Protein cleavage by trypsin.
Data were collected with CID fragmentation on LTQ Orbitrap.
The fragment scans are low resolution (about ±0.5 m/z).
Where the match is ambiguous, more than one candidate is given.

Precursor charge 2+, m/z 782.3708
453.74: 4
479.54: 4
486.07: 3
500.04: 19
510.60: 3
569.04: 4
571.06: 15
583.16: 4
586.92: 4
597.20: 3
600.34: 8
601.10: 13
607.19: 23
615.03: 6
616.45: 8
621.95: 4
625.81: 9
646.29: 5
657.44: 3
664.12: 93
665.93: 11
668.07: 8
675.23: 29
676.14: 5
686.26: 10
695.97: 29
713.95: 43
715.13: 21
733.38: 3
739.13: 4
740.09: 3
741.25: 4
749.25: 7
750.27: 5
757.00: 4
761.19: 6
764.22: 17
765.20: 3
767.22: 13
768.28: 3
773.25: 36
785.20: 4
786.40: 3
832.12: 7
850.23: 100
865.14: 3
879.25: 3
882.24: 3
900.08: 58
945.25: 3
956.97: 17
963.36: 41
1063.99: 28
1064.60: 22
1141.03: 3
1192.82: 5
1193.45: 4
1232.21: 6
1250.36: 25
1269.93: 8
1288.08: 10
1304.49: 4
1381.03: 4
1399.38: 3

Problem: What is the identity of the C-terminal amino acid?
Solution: K, lysine.

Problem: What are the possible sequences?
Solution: VDVGETLADGPSM[+15.9949]EK, probability 99%

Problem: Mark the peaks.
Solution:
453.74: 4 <?>
479.54: 4 <?>
486.07: 3 <?>
500.04: 19 <b5>
510.60: 3 <?>
569.04: 4 <?>
571.06: 15 <?>
583.16: 4 <b6-H2O>
586.92: 4 <?>
597.20: 3 <y11(2+)>
600.34: 8 <?>
601.10: 13 <b6>
607.19: 23 <y5>
615.03: 6 <?>
616.45: 8 <?>
621.95: 4 <?>
625.81: 9 <y12(2+)>
646.29: 5 <?>
657.44: 3 <?>
664.12: 93 <y6>
665.93: 11 <?>
668.07: 8 <?>
675.23: 29 <y13(2+)>
676.14: 5 <?>
686.26: 10 <a7>
695.97: 29 <?>
713.95: 43 <b7>
715.13: 21 <b7 M+1>
733.38: 3 <?>
739.13: 4 <?>
740.09: 3 <?>
741.25: 4 <?>
749.25: 7 <?>
750.27: 5 <?>
757.00: 4 <?>
761.19: 6 <y7-H2O>
764.22: 17 <?>
765.20: 3 <?>
767.22: 13 <b8-H2O>
768.28: 3 <b8-H2O M+1>
773.25: 36 <precursor-H2O(2+)>
785.20: 4 <b8>
786.40: 3 <?>
832.12: 7 <y8-H2O>
850.23: 100 <y8>
865.14: 3 <?>
879.25: 3 <?>
882.24: 3 <b9-H2O>
900.08: 58 <b9>
945.25: 3 <y9-H2O>
956.97: 17 <?>
963.36: 41 <y9>
1063.99: 28 <?>
1064.60: 22 <y10>
1141.03: 3 <?>
1192.82: 5 <?>
1193.45: 4 <y11>
1232.21: 6 <?>
1250.36: 25 <y12>
1269.93: 8 <?>
1288.08: 10 <?>
1304.49: 4 <?>
1381.03: 4 <?>
1399.38: 3 <b14-H2O>

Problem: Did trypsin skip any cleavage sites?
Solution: No missed cleavages.

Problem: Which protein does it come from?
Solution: DNA-directed RNA polymerase subunit beta (rpoB, A0A2T5IJE2), residues 732 to 746.

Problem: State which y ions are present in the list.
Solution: y5, y6, y8, y9, y10, y11, y12 and y13.

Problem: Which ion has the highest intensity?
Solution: The peak at m/z 850.23 is the ion y8, which here means the last 8 residues (ADGPSMEK), charge 1+.